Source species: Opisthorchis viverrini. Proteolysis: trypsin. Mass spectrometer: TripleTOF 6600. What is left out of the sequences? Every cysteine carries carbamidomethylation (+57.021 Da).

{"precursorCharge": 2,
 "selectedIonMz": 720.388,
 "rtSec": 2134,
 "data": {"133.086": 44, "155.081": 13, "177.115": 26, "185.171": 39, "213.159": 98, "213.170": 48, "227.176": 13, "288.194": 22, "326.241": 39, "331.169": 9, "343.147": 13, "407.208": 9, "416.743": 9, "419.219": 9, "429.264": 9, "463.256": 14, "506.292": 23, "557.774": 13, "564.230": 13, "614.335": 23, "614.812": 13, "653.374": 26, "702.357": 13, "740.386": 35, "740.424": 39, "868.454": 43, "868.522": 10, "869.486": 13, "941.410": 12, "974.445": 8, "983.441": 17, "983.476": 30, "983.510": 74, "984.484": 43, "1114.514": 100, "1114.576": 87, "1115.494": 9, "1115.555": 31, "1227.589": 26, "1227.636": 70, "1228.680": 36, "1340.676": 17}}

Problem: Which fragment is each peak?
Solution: [(288.194, "y2"), (506.292, "y4"), (653.374, "y5"), (740.424, "y6"), (868.454, "y7"), (983.510, "y8"), (1114.514, "y9"), (557.774, "y9^2"), (1227.636, "y10"), (614.335, "y10^2"), (1340.676, "y11"), (213.159, "b2"), (326.241, "b3"), (185.171, "a2"), (227.176, "internal-LL")]

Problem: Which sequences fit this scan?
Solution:
1. VLLMDQSFAFIR - 0.99

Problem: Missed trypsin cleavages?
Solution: No, none.

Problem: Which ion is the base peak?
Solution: mz=1114.514; ion=y9; description=the last 9 residues (MDQSFAFIR), charge 1+

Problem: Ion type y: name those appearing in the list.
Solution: y2, y4, y5, y6, y7, y8, y9, y10 and y11.